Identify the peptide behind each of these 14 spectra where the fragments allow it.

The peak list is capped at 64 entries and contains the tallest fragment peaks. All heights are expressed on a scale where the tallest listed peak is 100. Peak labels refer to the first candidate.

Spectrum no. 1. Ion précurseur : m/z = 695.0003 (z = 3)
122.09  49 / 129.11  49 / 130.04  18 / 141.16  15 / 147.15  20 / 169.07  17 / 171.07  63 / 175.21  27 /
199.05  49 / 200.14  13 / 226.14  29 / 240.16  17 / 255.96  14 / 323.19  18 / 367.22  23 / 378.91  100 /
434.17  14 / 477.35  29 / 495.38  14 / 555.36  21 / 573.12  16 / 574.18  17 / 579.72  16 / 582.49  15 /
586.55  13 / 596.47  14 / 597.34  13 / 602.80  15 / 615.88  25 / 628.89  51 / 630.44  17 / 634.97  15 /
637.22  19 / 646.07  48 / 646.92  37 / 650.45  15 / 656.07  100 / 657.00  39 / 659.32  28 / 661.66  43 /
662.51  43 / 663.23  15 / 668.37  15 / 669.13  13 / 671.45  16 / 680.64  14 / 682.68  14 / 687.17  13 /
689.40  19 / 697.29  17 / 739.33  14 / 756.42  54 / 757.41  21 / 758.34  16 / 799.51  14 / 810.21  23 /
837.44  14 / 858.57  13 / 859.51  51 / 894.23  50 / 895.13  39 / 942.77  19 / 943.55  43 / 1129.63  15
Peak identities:
175.21 y1
434.17 y4
659.32 y6
756.42 y7
378.91 y7^2
656.07 y13^2
573.12 y16^3
199.05 b2
367.22 b4
171.07 a2
628.89 y18^3 or y19-H3PO4^3
810.21 y16-H3PO4^2 or y15^2
894.23 y17^2 or y18-H3PO4^2
942.77 y19-H3PO4^2 or y18^2
662.51 precursor-H3PO4^3
757.41 y7+i
Ranked matches:
#1 TPPAPKT(+79.97)PPSSGEPPKSGDR	moderate, 70%
#2 TPPAPKTPPSS(+79.97)GEPPKSGDR	very low, 20%
#3 TPPAPKTPPS(+79.97)SGEPPKSGDR	very low, 5%
Too few site-determining ions to place the modification firmly.

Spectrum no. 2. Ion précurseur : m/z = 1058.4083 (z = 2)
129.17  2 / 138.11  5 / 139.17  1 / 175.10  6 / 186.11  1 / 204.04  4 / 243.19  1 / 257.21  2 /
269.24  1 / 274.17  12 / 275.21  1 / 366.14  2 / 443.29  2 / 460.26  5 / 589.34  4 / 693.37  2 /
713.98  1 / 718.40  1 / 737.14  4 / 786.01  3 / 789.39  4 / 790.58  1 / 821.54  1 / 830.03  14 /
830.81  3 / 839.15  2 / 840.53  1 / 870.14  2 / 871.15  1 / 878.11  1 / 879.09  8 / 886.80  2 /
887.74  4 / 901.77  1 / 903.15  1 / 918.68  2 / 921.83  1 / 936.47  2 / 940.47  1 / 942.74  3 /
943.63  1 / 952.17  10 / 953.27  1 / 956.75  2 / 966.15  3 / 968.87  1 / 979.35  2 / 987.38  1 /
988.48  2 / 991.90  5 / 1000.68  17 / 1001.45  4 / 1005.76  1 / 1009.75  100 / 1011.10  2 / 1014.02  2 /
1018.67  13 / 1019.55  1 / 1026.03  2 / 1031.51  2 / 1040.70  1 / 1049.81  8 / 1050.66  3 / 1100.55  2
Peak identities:
175.10 y1
274.17 y2
460.26 y4
589.34 y5
789.39 y7
786.01 y14^2
879.09 y16^2
1000.68 y18^2
1031.51 b10
693.37 y13-H3PO4^2
830.03 y16-H3PO4^2
952.17 y18-H3PO4^2
991.90 y18-H2O^2
1009.75 precursor-H3PO4^2
790.58 y7+i
Ranked matches:
#1 DEDGESGGQRS(+79.97)EAEEGEVR	high, 95%
#2 DEDGES(+79.97)GGQRSEAEEGEVR	very low, 5%
Too few site-determining ions to place the modification firmly.
Mods: phosphorylation on S11; Chemical formula: C77H123N26O42P; Calculated mass: 2114.8026 Da; Precursor error: -0.3 ppm

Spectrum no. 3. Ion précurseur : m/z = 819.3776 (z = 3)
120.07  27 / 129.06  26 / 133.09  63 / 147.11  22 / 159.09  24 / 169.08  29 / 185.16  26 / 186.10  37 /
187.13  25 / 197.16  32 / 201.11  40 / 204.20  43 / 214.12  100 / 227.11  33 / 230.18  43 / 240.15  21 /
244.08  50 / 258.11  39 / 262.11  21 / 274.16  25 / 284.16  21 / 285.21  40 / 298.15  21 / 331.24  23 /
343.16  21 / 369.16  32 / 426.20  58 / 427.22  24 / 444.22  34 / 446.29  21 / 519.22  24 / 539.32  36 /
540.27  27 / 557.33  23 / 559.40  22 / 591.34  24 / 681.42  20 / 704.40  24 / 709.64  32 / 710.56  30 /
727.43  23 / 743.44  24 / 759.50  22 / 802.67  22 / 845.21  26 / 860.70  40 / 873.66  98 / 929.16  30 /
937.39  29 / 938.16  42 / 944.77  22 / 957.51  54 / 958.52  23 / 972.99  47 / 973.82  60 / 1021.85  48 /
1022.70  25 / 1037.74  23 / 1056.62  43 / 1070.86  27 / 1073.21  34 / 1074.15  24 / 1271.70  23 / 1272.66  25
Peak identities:
147.11 y1
331.24 y3
446.29 y4
559.40 y5
957.51 y8
1056.62 y9
1271.70 y11
759.50 y13^2
860.70 y15^2
1021.85 y18^2
214.12 b2
285.21 b3
1272.66 b12
129.06 y1-H2O
944.77 y17-H3PO4^2
972.99 y18-H3PO4^2
1037.74 y19-H3PO4^2
1073.21 y20-H3PO4^2
197.16 b2-NH3
186.10 a2
120.07 Imm-F
958.52 y8+i
Ranked matches:
#1 VNAEGS(+79.97)VDSVFSQVC(+57.02)THLDALK	high, 90%
#2 VNAEGSVDS(+79.97)VFSQVC(+57.02)THLDALK	very low, 5%
Too few site-determining ions to place the modification firmly.
Mods: phosphorylation on S6 and carbamidomethylation on C15; Chemical formula: C101H163N28O39PS; Calculated mass: 2455.1091 Da; Precursor error: +0.8 ppm

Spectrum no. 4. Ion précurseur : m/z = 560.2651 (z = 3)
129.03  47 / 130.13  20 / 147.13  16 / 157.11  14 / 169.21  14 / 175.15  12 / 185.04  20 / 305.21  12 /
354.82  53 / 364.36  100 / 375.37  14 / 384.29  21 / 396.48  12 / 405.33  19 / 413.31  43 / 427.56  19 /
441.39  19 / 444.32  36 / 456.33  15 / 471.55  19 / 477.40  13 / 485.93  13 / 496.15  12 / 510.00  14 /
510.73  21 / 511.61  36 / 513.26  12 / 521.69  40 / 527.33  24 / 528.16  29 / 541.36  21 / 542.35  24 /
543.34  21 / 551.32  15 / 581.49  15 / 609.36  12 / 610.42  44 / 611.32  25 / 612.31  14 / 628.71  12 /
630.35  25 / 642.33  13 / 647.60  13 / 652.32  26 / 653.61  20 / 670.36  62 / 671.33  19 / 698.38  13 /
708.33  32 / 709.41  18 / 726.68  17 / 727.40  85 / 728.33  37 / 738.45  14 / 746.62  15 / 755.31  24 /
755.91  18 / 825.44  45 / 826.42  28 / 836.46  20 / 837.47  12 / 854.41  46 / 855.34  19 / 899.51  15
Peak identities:
147.13 y1
542.35 y4
728.33 y6
825.44 y7
413.31 y7^2
129.03 b2
670.36 b8
384.29 b9^2
854.41 b10
444.32 y4-H3PO4
630.35 y6-H3PO4
727.40 y7-H3PO4
364.36 y7-H3PO4^2
698.38 y14-H3PO4^2
652.32 b8-H2O
375.37 b9-H2O^2
836.46 b10-H2O
653.61 b15-H3PO4^2
671.33 b8+i
826.42 y7+i
837.47 b10-H2O+i
855.34 b10+i
Ranked matches:
#1 AGGGRPSSPSPSVVS(+79.97)EK	very high, 98%
Mods: phosphorylation on S15; Chemical formula: C66H112N21O28P; Calculated mass: 1677.7723 Da; Precursor error: +0.7 ppm

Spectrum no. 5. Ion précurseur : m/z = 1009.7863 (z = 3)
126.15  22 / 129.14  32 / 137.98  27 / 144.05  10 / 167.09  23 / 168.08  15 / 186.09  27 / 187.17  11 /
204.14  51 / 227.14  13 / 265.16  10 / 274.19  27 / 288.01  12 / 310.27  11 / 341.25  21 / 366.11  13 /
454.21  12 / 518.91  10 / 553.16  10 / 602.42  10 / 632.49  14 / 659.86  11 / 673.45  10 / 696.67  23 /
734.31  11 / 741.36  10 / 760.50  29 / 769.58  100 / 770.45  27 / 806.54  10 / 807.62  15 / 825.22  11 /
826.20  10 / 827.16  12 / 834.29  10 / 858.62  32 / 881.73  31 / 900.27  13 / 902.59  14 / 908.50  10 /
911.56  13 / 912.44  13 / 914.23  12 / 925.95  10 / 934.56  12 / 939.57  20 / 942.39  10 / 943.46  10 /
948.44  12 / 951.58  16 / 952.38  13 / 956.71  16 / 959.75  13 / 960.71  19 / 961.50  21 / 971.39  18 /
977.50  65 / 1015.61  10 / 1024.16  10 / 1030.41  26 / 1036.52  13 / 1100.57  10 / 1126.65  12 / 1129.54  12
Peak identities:
204.14 y2
341.25 y3
943.46 y8
1030.41 y9
1129.54 y10
769.58 y14^2
902.59 y16^2
1015.61 y18^2
288.01 b3
1100.57 b20^2
129.14 y1-H2O
186.09 y2-H2O
454.21 b5-H3PO4
1126.65 b11-H3PO4
632.49 b12-H3PO4^2
881.73 y23^3 or y24-H3PO4^3
900.27 b16^2 or b9-H3PO4
977.50 precursor-H3PO4^3
Ranked matches:
#1 TGEPS(+79.97)PPHDILHEPPDVVSDDEKDHGK	very high, 98%
Mods: phosphorylation on S5; Chemical formula: C126H192N35O50P; Calculated mass: 3026.3295 Da; Precursor error: +2.5 ppm

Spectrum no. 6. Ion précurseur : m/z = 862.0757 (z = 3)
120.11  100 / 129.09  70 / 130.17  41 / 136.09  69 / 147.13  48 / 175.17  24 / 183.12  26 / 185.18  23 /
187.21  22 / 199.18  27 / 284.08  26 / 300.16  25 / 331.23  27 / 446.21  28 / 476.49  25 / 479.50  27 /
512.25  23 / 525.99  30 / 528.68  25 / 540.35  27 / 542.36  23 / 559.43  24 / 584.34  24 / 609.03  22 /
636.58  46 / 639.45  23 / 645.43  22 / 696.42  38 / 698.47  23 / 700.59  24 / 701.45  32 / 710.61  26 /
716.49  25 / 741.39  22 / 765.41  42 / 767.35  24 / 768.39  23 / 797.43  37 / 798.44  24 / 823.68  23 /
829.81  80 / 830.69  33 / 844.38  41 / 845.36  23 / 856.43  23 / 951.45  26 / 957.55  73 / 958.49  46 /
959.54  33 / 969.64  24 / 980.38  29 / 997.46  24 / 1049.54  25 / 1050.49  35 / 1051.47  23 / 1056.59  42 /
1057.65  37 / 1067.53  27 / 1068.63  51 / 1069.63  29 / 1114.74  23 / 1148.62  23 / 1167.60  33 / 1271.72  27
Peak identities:
147.13 y1
331.23 y3
446.21 y4
559.43 y5
696.42 y6
797.43 y7
957.55 y8
479.50 y8^2
1056.59 y9
1271.72 y11
636.58 y11^2
542.36 b5
300.16 b6^2
980.38 b9
1067.53 b10
129.09 y1-H2O
1167.60 y10-NH3
767.35 b8-H3PO4
1049.54 b10-H2O
829.81 precursor-H3PO4^3
856.43 precursor-H2O^3
120.11 Imm-F
798.44 y7+i
958.49 y8+i
Ranked matches:
#1 KVNAEGS(+79.97)VDSVFSQVC(+57.02)THLDALK	high, 90%
#2 KVNAEGSVDS(+79.97)VFSQVC(+57.02)THLDALK	very low, 5%
Too few site-determining ions to place the modification firmly.
Mods: phosphorylation on S7 and carbamidomethylation on C16; Chemical formula: C107H175N30O40PS; Calculated mass: 2583.2040 Da; Precursor error: +0.5 ppm

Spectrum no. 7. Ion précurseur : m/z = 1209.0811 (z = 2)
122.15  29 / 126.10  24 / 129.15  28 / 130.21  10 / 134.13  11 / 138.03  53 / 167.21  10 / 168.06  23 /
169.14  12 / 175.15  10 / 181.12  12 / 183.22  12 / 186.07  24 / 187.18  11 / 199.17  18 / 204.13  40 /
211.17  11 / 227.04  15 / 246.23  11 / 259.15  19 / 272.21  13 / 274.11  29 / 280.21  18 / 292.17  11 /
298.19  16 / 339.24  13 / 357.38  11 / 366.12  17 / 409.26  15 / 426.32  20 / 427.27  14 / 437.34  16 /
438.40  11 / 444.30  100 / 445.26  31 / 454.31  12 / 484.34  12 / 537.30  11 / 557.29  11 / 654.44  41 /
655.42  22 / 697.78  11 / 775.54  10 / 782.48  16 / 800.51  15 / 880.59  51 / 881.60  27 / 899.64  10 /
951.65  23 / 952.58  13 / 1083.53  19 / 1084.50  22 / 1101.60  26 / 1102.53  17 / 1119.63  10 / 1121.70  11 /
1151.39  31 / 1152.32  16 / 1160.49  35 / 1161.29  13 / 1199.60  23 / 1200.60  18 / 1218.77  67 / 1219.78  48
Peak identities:
246.23 y2
444.30 y4
557.29 y5
654.44 y6
880.59 y8
951.65 y9
1121.70 y11
1218.77 y12
186.07 b2
1084.50 b10
1199.60 b11
129.15 y1-H2O
426.32 y4-H2O
800.51 b8-H3PO4
1101.60 b11-H3PO4
1160.49 precursor-H3PO4^2
445.26 y4+i
655.42 y6+i
881.60 y8+i
952.58 y9+i
1102.53 b11-H3PO4+i
1200.60 b11+i
1219.78 y12+i
Ranked matches:
#1 KGS(+79.97)SEESLGEDPGLAPEPLPTVK	low, 45%
#2 KGSS(+79.97)EESLGEDPGLAPEPLPTVK	very low, 35%
#3 KGSSEES(+79.97)LGEDPGLAPEPLPTVK	very low, 15%
Too few site-determining ions to place the modification firmly.

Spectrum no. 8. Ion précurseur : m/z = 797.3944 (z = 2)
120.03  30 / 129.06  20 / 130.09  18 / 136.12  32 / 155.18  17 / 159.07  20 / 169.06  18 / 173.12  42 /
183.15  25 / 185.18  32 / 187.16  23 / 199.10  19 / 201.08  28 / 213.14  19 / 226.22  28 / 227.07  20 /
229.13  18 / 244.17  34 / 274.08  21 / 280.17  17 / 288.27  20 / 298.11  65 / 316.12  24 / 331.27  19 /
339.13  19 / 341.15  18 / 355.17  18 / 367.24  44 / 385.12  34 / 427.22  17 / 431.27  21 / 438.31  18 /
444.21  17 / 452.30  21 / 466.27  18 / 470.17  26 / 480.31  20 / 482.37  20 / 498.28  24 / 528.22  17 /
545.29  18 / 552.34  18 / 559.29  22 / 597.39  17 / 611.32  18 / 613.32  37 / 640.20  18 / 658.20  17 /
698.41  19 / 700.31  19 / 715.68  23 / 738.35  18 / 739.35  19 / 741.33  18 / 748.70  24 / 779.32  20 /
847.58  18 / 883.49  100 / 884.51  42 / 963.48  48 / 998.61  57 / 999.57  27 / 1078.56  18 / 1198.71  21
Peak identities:
244.17 y2
331.27 y3
545.29 y5
658.20 y6
715.68 y7
883.49 y9
998.61 y10
1198.71 y12
129.06 y1-H2O
226.22 y2-H2O
698.41 y7-NH3
183.15 b2-H3PO4
298.11 b3-H3PO4
385.12 b4-H3PO4
498.28 b5-H3PO4
613.32 b6-H3PO4
748.70 precursor-H3PO4^2
884.51 y9+i
999.57 y10+i
Ranked matches:
#1 S(+79.97)LDSLDPAGLLTSPK	low, 55%
#2 SLDS(+79.97)LDPAGLLTSPK	low, 40%
Too few site-determining ions to place the modification firmly.

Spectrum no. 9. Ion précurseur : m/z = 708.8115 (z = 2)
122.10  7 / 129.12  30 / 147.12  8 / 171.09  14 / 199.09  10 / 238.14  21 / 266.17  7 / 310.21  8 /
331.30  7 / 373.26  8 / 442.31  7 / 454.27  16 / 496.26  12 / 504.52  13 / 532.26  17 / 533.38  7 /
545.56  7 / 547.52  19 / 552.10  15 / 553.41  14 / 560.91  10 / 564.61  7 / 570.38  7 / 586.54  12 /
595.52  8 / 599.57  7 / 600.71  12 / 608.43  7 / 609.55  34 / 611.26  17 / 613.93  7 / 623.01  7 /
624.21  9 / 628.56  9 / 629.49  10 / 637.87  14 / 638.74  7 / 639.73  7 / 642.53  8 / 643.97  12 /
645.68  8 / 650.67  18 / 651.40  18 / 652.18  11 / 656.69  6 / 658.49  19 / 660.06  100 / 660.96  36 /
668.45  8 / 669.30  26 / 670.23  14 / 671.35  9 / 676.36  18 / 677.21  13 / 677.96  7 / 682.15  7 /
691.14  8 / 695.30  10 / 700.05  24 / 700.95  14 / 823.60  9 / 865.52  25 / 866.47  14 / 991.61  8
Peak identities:
147.12 y1
331.30 y3
532.26 y6
669.30 y7
865.52 y9
658.49 y13^2
199.09 b2
552.10 b5
129.12 y1-H2O
651.40 y7-H2O
991.61 y11-H3PO4
496.26 y11-H3PO4^2
560.91 y12-H3PO4^2
310.21 b3-H2O
454.27 b5-H3PO4
171.09 a2
609.55 y13-H3PO4^2 or y12^2
660.06 precursor-H3PO4^2
700.05 precursor-H2O^2
533.38 y6+i
670.23 y7+i
866.47 y9+i
Ranked matches:
#1 TPEGS(+79.97)PVHGSGPSK	very high, 99%
Mods: phosphorylation on S5; Chemical formula: C56H90N17O24P; Calculated mass: 1415.6082 Da; Precursor error: +0.2 ppm

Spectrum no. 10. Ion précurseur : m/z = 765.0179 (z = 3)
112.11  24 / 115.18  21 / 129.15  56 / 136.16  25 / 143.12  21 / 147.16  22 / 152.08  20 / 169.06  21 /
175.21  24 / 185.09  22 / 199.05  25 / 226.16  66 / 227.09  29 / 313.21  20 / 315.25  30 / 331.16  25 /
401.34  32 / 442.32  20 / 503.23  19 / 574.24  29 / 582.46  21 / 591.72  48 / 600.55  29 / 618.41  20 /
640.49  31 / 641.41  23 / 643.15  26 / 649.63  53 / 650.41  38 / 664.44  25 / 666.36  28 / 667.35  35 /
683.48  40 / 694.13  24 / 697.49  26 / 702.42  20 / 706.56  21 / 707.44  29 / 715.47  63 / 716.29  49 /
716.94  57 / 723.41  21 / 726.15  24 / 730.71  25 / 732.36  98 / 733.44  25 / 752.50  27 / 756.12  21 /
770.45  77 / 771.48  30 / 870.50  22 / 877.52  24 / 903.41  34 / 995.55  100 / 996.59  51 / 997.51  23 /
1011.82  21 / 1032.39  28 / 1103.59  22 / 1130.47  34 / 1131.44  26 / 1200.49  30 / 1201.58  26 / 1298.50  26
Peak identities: no assignments
Ranked matches: unassigned

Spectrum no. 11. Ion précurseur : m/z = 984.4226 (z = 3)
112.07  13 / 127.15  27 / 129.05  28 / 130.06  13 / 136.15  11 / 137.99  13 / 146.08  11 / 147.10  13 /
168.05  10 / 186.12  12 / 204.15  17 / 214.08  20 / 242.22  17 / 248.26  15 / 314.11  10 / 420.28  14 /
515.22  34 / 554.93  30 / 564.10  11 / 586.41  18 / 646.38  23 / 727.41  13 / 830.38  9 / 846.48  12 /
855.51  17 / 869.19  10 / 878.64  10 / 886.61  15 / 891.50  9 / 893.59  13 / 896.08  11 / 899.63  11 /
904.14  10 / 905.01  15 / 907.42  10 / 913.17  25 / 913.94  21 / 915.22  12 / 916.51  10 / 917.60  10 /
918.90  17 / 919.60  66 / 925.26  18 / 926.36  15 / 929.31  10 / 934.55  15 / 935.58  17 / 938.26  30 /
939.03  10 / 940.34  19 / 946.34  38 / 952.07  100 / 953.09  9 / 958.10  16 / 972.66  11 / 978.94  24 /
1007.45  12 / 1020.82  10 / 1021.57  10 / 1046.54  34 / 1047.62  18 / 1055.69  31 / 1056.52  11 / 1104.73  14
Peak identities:
147.10 y1
248.26 y2
420.28 y4
646.38 y6
905.01 y16^2
214.08 b2
515.22 b5
586.41 b6
830.38 b8
917.60 b9
1046.54 b10
938.26 b18^2
878.64 b24^3
1104.73 b21-H3PO4^2
186.12 a2
129.05 a1 or y1-H2O
952.07 precursor-H3PO4^3
1047.62 b10+i
Ranked matches:
#1 RGEGDAPFSEPGTTSTQRPS(+79.97)S(+79.97)PETATK	very low, 35%
#2 RGEGDAPFSEPGTTS(+79.97)TQRPSS(+79.97)PETATK	very low, 15%
#3 RGEGDAPFSEPGT(+79.97)TSTQRPSS(+79.97)PETATK	very low, 10%
#4 RGEGDAPFSEPGTT(+79.97)STQRPSS(+79.97)PETATK	very low, 10%
Too few site-determining ions to place the modification firmly.

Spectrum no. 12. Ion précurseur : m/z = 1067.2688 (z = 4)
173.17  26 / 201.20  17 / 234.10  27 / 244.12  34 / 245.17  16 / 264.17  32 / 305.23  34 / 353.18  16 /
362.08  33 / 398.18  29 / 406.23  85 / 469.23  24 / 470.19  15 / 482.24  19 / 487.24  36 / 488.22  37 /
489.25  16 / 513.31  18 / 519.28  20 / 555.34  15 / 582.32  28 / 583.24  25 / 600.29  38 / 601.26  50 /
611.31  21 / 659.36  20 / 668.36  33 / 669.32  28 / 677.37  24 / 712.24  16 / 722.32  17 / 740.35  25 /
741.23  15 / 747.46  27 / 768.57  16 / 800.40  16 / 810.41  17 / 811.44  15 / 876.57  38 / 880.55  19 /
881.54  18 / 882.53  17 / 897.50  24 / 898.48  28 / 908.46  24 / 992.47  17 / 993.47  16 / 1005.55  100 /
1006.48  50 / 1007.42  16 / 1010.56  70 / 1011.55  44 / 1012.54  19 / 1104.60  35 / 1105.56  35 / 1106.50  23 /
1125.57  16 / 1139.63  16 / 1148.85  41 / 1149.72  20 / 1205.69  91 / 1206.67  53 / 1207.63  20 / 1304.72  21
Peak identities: no assignments
Ranked matches: no peptide assigned

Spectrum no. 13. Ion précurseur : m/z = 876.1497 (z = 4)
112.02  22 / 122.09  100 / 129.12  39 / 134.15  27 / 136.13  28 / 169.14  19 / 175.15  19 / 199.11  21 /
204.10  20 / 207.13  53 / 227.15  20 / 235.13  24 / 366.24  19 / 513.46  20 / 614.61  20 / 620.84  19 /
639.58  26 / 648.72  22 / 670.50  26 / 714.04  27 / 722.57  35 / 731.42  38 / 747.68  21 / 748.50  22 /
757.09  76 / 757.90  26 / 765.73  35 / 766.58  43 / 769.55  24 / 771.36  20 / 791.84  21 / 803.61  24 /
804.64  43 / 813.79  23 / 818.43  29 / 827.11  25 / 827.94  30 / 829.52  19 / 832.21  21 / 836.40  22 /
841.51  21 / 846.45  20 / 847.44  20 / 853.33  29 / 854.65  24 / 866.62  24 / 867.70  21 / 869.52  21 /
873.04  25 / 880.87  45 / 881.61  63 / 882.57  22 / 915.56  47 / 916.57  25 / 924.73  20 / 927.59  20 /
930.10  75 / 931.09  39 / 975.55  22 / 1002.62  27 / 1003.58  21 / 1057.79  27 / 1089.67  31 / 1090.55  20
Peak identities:
175.15 y1
731.42 y6
366.24 y6^2
818.43 y7
915.56 y8
1002.62 y9
670.50 y12^2
769.55 y14^2
881.61 y16^2
930.10 y17^2
235.13 b2
722.57 b14^2
207.13 a2
614.61 b12^2 or y17-H2O^3
916.57 y8+i
1003.58 y9+i
Ranked matches:
#1 SFSSGLHHSLSSSESLPGS(+79.97)PTHSLSPSPTTPC(+57.02)R	moderate, 80%
#2 SFSSGLHHSLSSSESLPGSPTHSLS(+79.97)PSPTTPC(+57.02)R	very low, 5%
#3 SFSSGLHHSLSSSESLPGSPTHS(+79.97)LSPSPTTPC(+57.02)R	very low, 5%
#4 SFSSGLHHSLSSSESLPGSPT(+79.97)HSLSPSPTTPC(+57.02)R	very low, 5%
Too few site-determining ions to place the modification firmly.

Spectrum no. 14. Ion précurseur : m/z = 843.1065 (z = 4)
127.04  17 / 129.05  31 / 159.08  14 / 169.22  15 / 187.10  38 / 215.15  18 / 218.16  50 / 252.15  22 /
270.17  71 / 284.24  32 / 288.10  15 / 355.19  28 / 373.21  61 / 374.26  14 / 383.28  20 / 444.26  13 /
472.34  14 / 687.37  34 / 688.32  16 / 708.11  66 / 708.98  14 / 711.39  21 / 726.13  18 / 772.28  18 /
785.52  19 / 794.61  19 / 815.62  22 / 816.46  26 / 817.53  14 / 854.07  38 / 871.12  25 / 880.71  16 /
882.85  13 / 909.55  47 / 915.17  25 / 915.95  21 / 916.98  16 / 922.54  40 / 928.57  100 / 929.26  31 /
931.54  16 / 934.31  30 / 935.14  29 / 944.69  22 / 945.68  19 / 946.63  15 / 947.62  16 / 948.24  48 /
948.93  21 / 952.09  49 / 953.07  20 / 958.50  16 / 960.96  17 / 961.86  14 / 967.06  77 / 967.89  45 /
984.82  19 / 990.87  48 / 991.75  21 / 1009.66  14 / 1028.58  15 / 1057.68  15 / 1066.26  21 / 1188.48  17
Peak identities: no assignments
Ranked matches: no confident match

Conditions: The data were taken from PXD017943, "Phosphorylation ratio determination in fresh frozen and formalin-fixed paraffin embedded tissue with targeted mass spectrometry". The sample derives from Homo sapiens. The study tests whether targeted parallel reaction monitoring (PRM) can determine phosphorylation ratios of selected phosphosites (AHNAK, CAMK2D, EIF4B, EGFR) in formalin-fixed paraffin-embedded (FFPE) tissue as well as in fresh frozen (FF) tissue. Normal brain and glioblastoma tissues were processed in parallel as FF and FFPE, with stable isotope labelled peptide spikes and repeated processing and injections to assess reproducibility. The peptides were measured on Orbitrap Fusion Lumos. Fragment masses are of low resolution, good to about 0.5 m/z.